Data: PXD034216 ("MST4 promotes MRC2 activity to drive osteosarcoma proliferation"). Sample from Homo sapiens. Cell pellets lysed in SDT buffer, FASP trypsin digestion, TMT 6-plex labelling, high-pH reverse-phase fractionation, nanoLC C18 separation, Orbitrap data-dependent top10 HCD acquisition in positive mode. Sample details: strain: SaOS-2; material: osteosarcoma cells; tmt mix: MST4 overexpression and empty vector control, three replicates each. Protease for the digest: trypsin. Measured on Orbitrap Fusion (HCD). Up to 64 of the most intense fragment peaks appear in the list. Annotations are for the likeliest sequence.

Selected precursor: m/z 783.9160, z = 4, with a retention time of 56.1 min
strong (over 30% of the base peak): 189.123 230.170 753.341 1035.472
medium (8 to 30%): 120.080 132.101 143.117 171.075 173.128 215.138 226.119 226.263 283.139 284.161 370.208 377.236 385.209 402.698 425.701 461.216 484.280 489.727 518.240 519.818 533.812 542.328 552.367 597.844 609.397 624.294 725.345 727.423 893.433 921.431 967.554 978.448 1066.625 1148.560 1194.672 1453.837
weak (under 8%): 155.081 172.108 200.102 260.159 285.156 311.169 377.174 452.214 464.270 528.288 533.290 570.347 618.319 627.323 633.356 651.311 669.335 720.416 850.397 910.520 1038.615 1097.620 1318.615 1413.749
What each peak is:
132.101,y1 +L
189.123,y2 +G
260.159,y3 +A
1453.837,y13
727.423,y13++
377.236,b1 +(+229.16)-F
464.270,b2 +S
624.294,b3 +C(+57.02)
753.341,b4 +E
850.397,b5 +P
921.431,b6 +A
978.448,b7 +G
1035.472,b8 +G
1148.560,b9 +L
370.208,y4-H2O
1318.615,b11-H2O
725.345,a4
893.433,a6
155.081,int(GP)
172.108,int(QA-CO)
200.102,int(QA)
215.138,int(LT)
226.119,int(PAG)
283.139,int(PAGG)
285.156,int(GVQ)
552.367,int(PPK(+229.16))
120.080,imm. F
230.170,whole tag
Top hit: (+229.16)-FSC(+57.02)EPAGGLTSLTEPPK(+229.16)GPGFGVQAGL
ID confidence: 0.99
Error: -0.6 ppm | Matched intensity: 59% | Cleavages seen: 13 of 26 | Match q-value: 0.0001 | Protein's organism: Homo sapiens | Observed mass: 3131.635 Da